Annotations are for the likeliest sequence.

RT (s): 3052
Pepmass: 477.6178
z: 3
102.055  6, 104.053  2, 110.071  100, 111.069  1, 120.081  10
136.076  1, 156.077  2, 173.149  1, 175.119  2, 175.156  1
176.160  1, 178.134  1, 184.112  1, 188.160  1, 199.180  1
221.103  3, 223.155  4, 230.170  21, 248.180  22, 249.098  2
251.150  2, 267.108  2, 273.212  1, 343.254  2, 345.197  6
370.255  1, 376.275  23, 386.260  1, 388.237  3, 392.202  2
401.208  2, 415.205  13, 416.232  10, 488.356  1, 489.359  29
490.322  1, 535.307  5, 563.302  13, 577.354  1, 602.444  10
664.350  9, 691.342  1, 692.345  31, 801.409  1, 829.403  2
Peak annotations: {"immonium E": 102.06, "immonium H": 110.07, "immonium F": 120.08, "internal HI-CO": 223.16, "whole tag": 230.17, "internal EH-H2O": 249.10, "internal HI": 251.15, "internal EH": 267.11, "b1": 345.20, "y4²⁺": 370.26, "y1": 376.28, "a2": 388.24, "b5²⁺": 415.21, "b2": 416.23, "y2": 489.36, "a3": 535.31, "b3": 563.30, "y3": 602.44, "a4": 664.35, "b4": 692.35, "a5": 801.41, "b5": 829.40}
Leading candidate: [+229.1629]-DAFEHIIK[+229.1629]
Estimated probability: 99%
Alternatives: none found
PTMs: a TMT 6/10/11-plex tag on the N-terminus and a TMT 6/10/11-plex tag on K8 | Share of listed intensity explained: 85% | Residues whose order the peaks leave open: none

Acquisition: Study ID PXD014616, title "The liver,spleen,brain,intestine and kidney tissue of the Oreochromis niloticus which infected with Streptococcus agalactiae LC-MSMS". The sample under study is from Oreochromis niloticus niloticus. The sample: fraction: 10. The proteins had been digested by trypsin. The instrument in this experiment was Q Exactive; ions were fragmented by HCD.